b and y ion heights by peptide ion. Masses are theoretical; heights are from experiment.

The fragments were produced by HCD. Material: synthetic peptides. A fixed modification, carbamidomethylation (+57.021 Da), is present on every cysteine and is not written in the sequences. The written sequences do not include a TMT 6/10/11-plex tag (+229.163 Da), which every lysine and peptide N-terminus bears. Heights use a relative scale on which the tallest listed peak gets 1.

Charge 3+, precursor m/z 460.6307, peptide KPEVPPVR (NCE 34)
175.119 [0.53] (y1)
234.650 [0.03] (y4 2+)
294.218 [0.58] (b1 2+)
342.744 [0.02] (b2 2+)
371.240 [0.03] (y3)
397.232 [0.08] (y7 2+)
407.265 [0.45] (b3 2+)
456.800 [1.00] (b4 2+)
468.293 [0.27] (y4)
505.326 [0.34] (b5 2+)
553.852 [0.03] (b6 2+)
567.361 [0.16] (y5)
587.428 [0.09] (b1)
603.387 [0.25] (b7 2+)
696.404 [0.04] (y6)
793.457 [0.46] (y7)
813.523 [0.02] (b3)
912.592 [0.06] (b4)

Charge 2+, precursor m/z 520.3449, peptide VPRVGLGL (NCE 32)
132.102 [0.10] (y1)
189.123 [0.42] (y2)
302.207 [0.05] (y3)
329.239 [0.83] (b1)
341.234 [0.04] (b4 2+)
359.229 [0.04] (y4)
369.745 [0.08] (b5 2+)
426.291 [0.09] (b2)
454.798 [0.20] (b7 2+)
458.297 [0.03] (y5)
711.451 [1.00] (y7)
851.566 [0.03] (b6)

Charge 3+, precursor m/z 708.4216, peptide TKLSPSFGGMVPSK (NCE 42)
280.684 [0.10] (y3 2+)
331.218 [0.05] (b1)
344.742 [0.11] (b2 2+)
376.276 [0.46] (y1)
401.284 [0.11] (b3 2+)
444.800 [0.33] (b4 2+)
463.308 [0.32] (y2)
493.326 [0.02] (b5 2+)
536.842 [0.22] (b6 2+)
560.361 [1.00] (y3)
610.376 [0.08] (b7 2+)
638.887 [0.30] (b8 2+)
659.429 [0.09] (y4)
667.398 [0.46] (b9 2+)
688.476 [0.10] (b2)
732.918 [0.05] (b10 2+)
782.452 [0.01] (b11 2+)
790.469 [0.02] (y5)
801.560 [0.07] (b3)
847.491 [0.02] (y6)
888.592 [0.09] (b4)
904.512 [0.04] (y7)
1072.677 [0.02] (b6)
1235.666 [0.01] (y10)
1276.767 [0.01] (b8)
1333.788 [0.03] (b9)
1464.828 [0.02] (b10)

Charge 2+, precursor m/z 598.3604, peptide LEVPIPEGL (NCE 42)
132.102 [0.16] (y1)
189.123 [0.10] (y2)
318.166 [0.06] (y3)
343.254 [0.22] (b1)
415.219 [0.28] (y4)
472.297 [0.98] (b2)
571.365 [1.00] (b3)
668.418 [0.49] (b4)
781.502 [0.25] (b5)

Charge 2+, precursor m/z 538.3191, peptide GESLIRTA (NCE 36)
191.103 [0.14] (y2)
287.192 [0.06] (b1)
347.204 [0.04] (y3)
416.234 [0.17] (b2)
443.271 [0.32] (b6 2+)
460.288 [0.03] (y4)
493.795 [0.05] (b7 2+)
573.372 [0.06] (y5)
616.350 [1.00] (b4)
660.404 [0.24] (y6)
729.434 [0.40] (b5)
789.446 [0.07] (y7)

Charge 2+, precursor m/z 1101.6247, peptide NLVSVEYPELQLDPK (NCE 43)
344.213 [0.50] (b1)
376.276 [0.18] (y1)
457.297 [0.40] (b2)
473.328 [1.00] (y2)
556.366 [0.26] (b3)
588.355 [0.02] (y3)
643.398 [0.22] (b4)
742.466 [0.07] (b5)
871.509 [0.13] (b6)
1034.572 [0.02] (b7)

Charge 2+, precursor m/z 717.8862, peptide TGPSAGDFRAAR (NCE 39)
175.119 [0.35] (y1)
246.156 [0.07] (y2)
317.193 [0.16] (y3)
331.218 [0.46] (b1)
388.239 [0.25] (b2)
473.294 [0.04] (y4)
524.270 [0.03] (y10 2+)
552.781 [0.07] (y11 2+)
559.793 [0.15] (b9 2+)
572.324 [0.11] (b4)
595.312 [0.04] (b10 2+)
620.363 [0.59] (y5)
630.830 [0.22] (b11 2+)
643.361 [0.15] (b5)
700.383 [0.39] (b6)
792.411 [0.03] (y7)
815.410 [1.00] (b7)
863.448 [0.02] (y8)
962.478 [0.05] (b8)
1047.533 [0.03] (y10)
1104.554 [0.07] (y11)
1118.579 [0.02] (b9)
1189.616 [0.03] (b10)
1260.653 [0.14] (b11)